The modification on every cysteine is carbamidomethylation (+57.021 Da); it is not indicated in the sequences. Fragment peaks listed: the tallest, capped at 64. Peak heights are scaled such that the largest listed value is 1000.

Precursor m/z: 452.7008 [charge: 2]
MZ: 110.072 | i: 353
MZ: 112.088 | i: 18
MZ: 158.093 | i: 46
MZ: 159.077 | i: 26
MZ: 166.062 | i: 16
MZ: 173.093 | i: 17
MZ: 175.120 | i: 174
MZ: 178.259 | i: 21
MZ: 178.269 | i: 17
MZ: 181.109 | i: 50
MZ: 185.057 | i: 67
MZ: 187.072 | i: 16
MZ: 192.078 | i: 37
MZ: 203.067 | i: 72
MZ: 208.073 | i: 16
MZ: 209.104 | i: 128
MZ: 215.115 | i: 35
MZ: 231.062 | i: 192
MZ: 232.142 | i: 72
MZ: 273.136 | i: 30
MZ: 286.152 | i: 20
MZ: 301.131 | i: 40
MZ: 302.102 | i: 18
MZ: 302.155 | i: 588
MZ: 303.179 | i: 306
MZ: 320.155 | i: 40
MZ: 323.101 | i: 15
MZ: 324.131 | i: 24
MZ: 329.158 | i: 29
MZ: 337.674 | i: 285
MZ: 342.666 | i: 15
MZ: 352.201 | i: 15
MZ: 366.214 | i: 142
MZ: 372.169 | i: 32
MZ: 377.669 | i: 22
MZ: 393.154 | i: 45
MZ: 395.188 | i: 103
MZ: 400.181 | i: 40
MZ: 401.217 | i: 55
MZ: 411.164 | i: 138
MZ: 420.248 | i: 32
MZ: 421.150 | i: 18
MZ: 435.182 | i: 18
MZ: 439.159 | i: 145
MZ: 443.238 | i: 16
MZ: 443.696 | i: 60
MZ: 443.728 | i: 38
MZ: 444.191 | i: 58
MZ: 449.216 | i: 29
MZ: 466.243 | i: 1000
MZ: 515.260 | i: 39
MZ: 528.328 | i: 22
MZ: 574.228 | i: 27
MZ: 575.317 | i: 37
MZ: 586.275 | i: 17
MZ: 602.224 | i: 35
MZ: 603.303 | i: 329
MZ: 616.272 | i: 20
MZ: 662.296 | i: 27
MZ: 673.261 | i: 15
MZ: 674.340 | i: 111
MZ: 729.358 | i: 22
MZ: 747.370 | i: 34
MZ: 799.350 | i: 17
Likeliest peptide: DDAHYAGR - very strong
Elemental formula: C37H53N13O14 | Theoretical neutral mass: 903.3835 Da | Cleavages seen: 7 of 7 | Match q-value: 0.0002 | Protein's organism: Rhizobium etli | Order not fixed by the main ion series: none
Interpreted peaks: 110.072: H immonium | 112.088: R-NH3 immonium | 158.093: y1-NH3 | 159.077: internal DA-CO | 175.120: y1 | 181.109: internal AH-CO | 187.072: internal DA | 203.067: a2 | 209.104: internal AH | 215.115: y2-NH3 | 231.062: b2 | 232.142: y2 | 273.136: internal HY-CO | 286.152: y3-NH3 | 301.131: internal HY | 302.102: b3 | 302.155: y5++ | 303.179: y3 | 324.131: internal DAH | 329.158: y6-NH3++ | 337.674: y6++ | 372.169: internal AHY | 395.188: y7++ | 411.164: a4 | 421.150: b4-H2O | 439.159: b4 | 443.696: precursor-H2O++ | 444.191: precursor-NH3++ | 449.216: y4-NH3 | 466.243: y4 | 574.228: a5 | 586.275: y5-NH3 | 602.224: b5 | 603.303: y5 | 673.261: b6 | 674.340: y6
Likely co-fragmented peptide: RGDGETIR (2+, m/z 452.24): 575.317: y5 | 616.272: b6 | 729.358: b7 | 747.370: y7

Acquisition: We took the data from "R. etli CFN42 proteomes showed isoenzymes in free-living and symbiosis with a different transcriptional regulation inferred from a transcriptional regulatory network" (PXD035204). The sample originates from Rhizobium etli CFN 42. Digestion was done with trypsin. The instrument was LTQ, and the fragmentation method was HCD.